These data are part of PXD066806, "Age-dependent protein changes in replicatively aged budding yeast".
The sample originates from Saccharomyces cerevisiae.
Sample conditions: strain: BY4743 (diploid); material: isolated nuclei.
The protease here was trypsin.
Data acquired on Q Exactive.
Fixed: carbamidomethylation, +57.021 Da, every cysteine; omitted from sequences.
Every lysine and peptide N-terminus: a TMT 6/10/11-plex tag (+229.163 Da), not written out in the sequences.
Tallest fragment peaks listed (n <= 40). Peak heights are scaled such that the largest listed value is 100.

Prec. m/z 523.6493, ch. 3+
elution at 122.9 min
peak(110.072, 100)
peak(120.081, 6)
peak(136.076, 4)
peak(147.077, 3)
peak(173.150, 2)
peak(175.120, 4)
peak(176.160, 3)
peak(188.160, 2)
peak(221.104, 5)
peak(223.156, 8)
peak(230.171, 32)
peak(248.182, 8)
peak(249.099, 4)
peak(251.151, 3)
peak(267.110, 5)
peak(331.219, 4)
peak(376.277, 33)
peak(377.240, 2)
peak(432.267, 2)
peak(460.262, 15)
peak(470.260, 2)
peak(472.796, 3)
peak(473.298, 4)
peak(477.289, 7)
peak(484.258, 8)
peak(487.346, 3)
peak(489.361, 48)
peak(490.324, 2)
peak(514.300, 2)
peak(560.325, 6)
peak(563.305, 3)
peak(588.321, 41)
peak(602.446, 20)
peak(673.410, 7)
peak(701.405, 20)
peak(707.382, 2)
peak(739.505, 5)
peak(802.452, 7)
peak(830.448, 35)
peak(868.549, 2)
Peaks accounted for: 376.277 y1+ +K, 489.361 y2+ +L, 602.446 y3+ +I, 739.505 y4+ +H, 868.549 y5+ +E, 331.219 b1+ +T, 460.262 b2+ +E, 588.321 b3+ +Q, 701.405 b4+ +I, 830.448 b5+ +E, 484.258 b6++ +H, 432.267 a2+, 560.325 a3+, 673.410 a4+, 802.452 a5+, 223.156 internal HI-CO, 249.099 internal EH-H2O, 251.151 internal HI, 267.110 internal EH, 110.072 immonium H, 230.171 tag ion
First choice: TEQIEHILK
How sure: 99%
PTMs: only the fixed ones; Matched intensity: 86%; Backbone bonds with an ion: 8 of 8; Source protein: Acetyl-CoA carboxylase (ACC1, Q00955); Position in protein: 1041-1049; Protein's organism: Saccharomyces cerevisiae; Precursor neutral mass: 1567.926 Da